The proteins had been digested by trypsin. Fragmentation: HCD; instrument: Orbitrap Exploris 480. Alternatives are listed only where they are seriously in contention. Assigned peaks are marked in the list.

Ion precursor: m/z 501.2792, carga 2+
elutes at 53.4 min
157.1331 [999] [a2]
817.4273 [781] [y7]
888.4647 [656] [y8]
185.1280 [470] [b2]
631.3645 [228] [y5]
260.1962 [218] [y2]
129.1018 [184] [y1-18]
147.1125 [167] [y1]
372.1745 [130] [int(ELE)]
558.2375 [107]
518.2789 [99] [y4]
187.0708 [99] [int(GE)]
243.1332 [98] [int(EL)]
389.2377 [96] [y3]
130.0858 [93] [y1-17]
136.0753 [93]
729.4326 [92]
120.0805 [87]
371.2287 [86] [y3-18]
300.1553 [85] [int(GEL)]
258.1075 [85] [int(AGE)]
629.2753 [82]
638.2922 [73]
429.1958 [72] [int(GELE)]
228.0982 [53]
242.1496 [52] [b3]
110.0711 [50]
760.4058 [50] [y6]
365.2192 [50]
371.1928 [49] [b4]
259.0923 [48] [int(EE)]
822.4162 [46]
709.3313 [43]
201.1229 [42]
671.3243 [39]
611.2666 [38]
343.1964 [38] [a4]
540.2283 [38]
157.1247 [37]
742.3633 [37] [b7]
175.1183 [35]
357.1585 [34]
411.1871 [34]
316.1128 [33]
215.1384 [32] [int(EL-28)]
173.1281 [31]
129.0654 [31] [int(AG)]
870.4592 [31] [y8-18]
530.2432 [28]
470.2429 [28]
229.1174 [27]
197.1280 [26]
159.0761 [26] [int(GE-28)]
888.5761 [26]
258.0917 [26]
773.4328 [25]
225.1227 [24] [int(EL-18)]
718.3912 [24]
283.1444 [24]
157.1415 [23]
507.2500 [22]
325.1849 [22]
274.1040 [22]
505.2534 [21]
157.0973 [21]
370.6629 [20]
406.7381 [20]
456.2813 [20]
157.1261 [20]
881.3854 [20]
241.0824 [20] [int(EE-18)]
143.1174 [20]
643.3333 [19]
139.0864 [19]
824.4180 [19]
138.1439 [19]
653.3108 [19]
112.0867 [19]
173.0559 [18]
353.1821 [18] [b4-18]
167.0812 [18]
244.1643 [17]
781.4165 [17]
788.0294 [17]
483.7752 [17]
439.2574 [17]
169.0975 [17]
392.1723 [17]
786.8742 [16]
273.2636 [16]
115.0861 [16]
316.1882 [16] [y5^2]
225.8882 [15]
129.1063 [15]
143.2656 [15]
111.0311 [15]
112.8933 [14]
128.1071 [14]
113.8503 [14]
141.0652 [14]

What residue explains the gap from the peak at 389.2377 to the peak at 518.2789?
The distance between the peaks is 129.0412, which fits the residue mass of glutamate (E), 129.0426.

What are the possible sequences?
LAGELEELK [secure]

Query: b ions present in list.
b2, b3, b4 and b7.

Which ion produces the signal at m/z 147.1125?
The ion y1 gives the peak at m/z 147.1125; it corresponds to the last residue (K), charge 1+.